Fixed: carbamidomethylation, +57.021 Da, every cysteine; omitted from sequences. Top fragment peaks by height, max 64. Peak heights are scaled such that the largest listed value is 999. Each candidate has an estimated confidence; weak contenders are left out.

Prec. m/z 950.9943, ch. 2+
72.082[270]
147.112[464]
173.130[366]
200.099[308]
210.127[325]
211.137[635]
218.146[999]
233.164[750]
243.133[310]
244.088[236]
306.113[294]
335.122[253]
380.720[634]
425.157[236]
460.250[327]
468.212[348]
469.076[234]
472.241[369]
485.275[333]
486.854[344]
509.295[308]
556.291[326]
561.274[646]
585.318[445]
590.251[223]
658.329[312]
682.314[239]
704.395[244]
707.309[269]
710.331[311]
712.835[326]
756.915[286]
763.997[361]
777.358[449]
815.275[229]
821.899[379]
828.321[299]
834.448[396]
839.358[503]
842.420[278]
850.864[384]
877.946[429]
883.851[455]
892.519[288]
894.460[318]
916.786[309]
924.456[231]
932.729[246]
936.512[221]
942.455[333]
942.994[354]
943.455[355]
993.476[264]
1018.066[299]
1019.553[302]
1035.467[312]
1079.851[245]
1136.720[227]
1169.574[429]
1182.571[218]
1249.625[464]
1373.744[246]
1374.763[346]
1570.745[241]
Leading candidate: FSGVDLIEFALNQNLAK + a sodium ion in place of a proton (+21.982 Da) (site open) (prob. 30%)
Peak assignments: imm V (72.082); y1 (147.112); y2 (218.146); y10 (1169.574); b14 (1570.745)

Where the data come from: The specimen is from Haloferax mediterranei ATCC 33500. Conditions of this sample: strain: R-4 (ATCC 33500); material: membrane fraction (detergent micelles); genotype: wild type; treatment: anaerobic with 50 mM nitrate (denitrifying); time: 6 days anaerobic incubation; medium: 20% salt water with 0.5% yeast extract; extract: Triton X-100 solubilised membrane proteins; method: reversed-phase peptide LC, positive ESI QTOF, Auto MS/MS. For digestion, trypsin was used. Fragmentation type: CID.